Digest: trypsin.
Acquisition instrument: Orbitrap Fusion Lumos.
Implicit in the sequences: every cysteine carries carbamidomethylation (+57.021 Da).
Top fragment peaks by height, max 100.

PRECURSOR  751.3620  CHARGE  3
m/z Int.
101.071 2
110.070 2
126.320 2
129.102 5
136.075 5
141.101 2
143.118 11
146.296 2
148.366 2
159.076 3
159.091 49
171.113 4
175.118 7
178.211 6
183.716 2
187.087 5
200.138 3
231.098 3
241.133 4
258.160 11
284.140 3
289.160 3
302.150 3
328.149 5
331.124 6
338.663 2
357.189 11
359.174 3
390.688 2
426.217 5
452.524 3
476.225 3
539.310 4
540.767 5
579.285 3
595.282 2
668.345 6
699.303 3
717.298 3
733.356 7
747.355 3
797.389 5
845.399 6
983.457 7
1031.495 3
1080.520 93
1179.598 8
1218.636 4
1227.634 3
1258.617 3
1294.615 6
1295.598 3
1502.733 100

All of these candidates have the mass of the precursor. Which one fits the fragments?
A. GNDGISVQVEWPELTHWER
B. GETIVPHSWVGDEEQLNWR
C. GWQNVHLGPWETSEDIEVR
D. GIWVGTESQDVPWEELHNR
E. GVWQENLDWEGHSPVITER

Answer: D (GIWVGTESQDVPWEELHNR). b and y ions matched in the spectrum: 1 for A, 1 for B, 1 for C, 13 for D and 1 for E.

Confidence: confident, 99%
Assignments: 101.071: immonium Q, 110.070: immonium H, 143.118: a2, 159.076: int GT, 159.091: immonium W, 171.113: b2, 175.118: y1, 231.098: int TE, 284.140: int PW, 289.160: y2, 331.124: int SQD, 357.189: b3, 390.688: y6-17^2+, 426.217: y3, 539.310: y4, 540.767: y8^2+, 668.345: y5, 797.389: y6, 983.457: y7, 1080.520: y8, 1179.598: y9, 1294.615: y10